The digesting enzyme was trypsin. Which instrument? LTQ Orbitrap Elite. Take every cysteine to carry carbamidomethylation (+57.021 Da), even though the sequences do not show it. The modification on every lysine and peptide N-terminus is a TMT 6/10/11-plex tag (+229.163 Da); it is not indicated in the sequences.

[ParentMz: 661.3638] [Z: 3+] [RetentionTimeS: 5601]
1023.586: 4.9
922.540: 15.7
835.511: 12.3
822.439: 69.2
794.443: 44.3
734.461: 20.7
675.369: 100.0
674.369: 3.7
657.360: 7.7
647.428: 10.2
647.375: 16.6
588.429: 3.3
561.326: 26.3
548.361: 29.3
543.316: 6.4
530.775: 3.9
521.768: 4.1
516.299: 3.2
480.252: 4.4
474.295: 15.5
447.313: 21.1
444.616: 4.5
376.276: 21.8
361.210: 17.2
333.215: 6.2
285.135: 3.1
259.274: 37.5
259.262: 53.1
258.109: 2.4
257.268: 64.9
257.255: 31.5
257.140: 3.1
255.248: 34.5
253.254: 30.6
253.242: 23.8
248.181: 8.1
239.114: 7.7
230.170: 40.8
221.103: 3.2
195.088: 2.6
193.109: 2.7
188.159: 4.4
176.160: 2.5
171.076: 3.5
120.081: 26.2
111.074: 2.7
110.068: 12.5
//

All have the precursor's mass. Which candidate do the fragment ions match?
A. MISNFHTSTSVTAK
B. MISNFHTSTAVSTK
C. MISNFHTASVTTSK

A

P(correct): 0.99
Labelled peaks: {"376.276": "y1", "447.313": "y2", "548.361": "y3", "647.428": "y4", "734.461": "y5", "835.511": "y6", "922.540": "y7", "1023.586": "y8", "361.210": "b1", "474.295": "b2", "561.326": "b3", "675.369": "b4", "822.439": "b5", "480.252": "b6(2+)", "530.775": "b7(2+)", "543.316": "b3-H2O", "657.360": "b4-H2O", "521.768": "b7-H2O(2+)", "333.215": "a1", "647.375": "a4", "794.443": "a5", "221.103": "internal-HT-H2O", "239.114": "internal-HT", "257.140": "internal-FH-CO", "285.135": "internal-FH", "120.081": "imm. F", "230.170": "cleaved tag"}